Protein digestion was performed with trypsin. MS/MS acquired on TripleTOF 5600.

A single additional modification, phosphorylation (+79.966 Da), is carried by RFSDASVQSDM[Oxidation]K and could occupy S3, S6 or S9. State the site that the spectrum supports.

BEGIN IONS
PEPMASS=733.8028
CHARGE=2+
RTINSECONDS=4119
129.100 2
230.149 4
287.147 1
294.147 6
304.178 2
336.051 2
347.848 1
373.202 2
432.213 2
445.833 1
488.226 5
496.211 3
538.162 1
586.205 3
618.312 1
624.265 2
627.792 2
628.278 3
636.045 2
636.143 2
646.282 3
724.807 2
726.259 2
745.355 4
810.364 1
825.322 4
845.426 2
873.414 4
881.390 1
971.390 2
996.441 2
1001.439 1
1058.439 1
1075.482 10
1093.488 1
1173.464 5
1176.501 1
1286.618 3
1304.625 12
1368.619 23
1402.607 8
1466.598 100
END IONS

On the basis of b_4 at 586.205, y_7 at 810.364 and y_9 at 996.441, the site that fits is S3, not S6. Judged by y_4 at 496.211, b_4 at 586.205 and b_8 at 971.390, the fit is to S3 and not to S9. RFS[Phospho]DASVQSDM[Oxidation]K, with S3 as the site.

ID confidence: 0.99
Identified fragments: 230.15 y_2-CH4SO; 287.15 b_2-NH3; 294.15 y_2; 304.18 b_2; 373.20 b_3-H3PO4; 432.21 y_4-CH4SO; 488.23 b_4-H3PO4; 496.21 y_4; 586.21 b_4; 624.27 y_5; 646.28 b_6-H3PO4; 724.81 parent-H2O++; 726.26 b_6-H2O; 745.36 b_7-H3PO4; 810.36 y_7; 825.32 b_7-H2O; 873.41 b_8-H3PO4; 881.39 y_8; 971.39 b_8; 996.44 y_9; 1058.44 b_9; 1075.48 b_10-H3PO4; 1173.46 b_10; 1466.60 parent